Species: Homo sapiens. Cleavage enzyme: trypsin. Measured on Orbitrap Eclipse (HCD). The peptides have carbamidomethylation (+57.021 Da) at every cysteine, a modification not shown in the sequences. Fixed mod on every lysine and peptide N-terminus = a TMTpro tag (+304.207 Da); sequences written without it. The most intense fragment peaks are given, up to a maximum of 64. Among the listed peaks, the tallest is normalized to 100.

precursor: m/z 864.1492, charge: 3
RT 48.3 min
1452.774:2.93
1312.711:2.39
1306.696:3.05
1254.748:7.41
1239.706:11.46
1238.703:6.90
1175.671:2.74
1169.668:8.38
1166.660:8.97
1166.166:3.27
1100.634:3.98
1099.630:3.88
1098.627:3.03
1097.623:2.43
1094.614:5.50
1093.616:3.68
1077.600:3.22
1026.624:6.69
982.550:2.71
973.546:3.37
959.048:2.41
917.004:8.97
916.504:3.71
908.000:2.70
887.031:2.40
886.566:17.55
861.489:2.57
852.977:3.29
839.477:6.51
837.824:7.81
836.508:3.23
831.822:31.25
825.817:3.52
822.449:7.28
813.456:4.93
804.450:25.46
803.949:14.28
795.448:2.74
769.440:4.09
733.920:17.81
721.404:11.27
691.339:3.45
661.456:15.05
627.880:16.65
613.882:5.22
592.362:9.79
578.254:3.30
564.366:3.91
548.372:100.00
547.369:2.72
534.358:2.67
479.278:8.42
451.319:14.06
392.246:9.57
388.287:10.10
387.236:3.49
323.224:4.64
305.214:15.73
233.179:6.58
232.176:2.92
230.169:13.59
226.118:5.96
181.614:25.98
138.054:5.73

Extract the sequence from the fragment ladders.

Precursor neutral mass is 2589.426 Da (m/z 864.1492, charge state 3+).

y series, C-terminal end first, starting from the mass of water plus a proton (19.018):
y1 451.319: +432.301 = K(+304.21)
y2 548.372: +97.053 = P
y3 661.456: +113.084 = L/I
y5 886.566: +225.110 = a gap that fits P + Q (order open)
Mass difference, last y ion to MH+: 1703.87 = residues not identified by this step

b fragments, read from the N-terminus, starting with one proton (1.007):
b1 392.246: +391.239 = S with the terminal +304.21
b2 479.278: +87.032 = S
b3 592.362: +113.084 = L/I
b4 721.404: +129.042 = E
b5 822.449: +101.045 = T
b6 1254.748: +432.299 = K(+304.21)

Joining the ladders at b 1254.748 and y 886.566: 450.13 = residues not identified by this step

These singly charged ions give only part of the sequence: SSLETK<450.13><225.110>LPK. L is written for L/I.

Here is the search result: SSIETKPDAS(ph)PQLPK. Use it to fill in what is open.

450.13 Da is PDAS(ph), whose residues add up to 450.115.
225.110 Da is PQ, whose residues add up to 225.111.
Its calculated mass is 2589.424 Da, and the precursor gives 2589.426.

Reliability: 99%
What each peak is:
int. PQ 226.118
whole tag 305.214
b1 392.246
y1 451.319
b2 479.278
int. TK 534.358
y2 548.372
a3 564.366
b3 592.362
b6++ 627.880
y3 661.456
b4 721.404
b8++ 733.920
b9++ 769.440
b10-H3PO4++ 803.949
b10-H3PO4++ iso1 804.450
b5 822.449
y5 886.566
b12-H3PO4++ 916.504
y7-H3PO4 1026.624
y9-H3PO4 1238.703
b6 1254.748